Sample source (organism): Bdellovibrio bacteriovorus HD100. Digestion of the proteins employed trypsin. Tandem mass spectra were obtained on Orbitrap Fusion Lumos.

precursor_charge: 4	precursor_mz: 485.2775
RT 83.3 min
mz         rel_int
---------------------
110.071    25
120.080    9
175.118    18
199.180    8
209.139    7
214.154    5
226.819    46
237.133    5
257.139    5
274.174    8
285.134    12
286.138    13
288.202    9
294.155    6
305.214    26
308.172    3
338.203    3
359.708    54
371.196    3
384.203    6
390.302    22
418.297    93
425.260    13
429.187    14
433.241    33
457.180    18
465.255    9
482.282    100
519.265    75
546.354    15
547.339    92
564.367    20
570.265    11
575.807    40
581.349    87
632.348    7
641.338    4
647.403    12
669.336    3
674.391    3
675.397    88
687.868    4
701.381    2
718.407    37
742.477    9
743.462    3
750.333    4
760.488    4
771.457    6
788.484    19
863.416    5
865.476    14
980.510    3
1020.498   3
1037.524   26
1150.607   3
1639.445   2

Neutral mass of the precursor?
A neutral mass of 1937.081 Da follows from (m/z − 1.00728) × 4.

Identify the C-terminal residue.
Arginine (R)

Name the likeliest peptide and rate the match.
* [TMTpro]-LEQLIGDFHVGHIR	0.99

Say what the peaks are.
immonium H (110.07), immonium F (120.08), y1 (175.12), int(HV-CO) (209.14), int(HV) (237.13), int(FH-CO) (257.14), int(FH) (285.13), int(IGD) (286.14), y2 (288.20), int(HVG) (294.16), intact tag (305.21), int(GHI) (308.17), y6++ (359.71), y10+++ (384.20), a1 (390.30), b1 (418.30), y3 (425.26), y7++ (433.24), int(GDFH) (457.18), y4-NH3 (465.26), y4 (482.28), y9++ (519.27), b2 (547.34), y10++ (575.81), y5 (581.35), y11++ (632.35), a3 (647.40), b3 (675.40), y12-NH3++ (687.87), y6-NH3 (701.38), y6 (718.41), a4 (760.49), b4-NH3 (771.46), b4 (788.48), y7 (865.48), y8 (980.51), y9-NH3 (1020.50), y9 (1037.52), y10 (1150.61)

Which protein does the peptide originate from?
ABC-type nitrate transporter, ATPase component (nrtD, Q6MPL0), residues 117 to 130.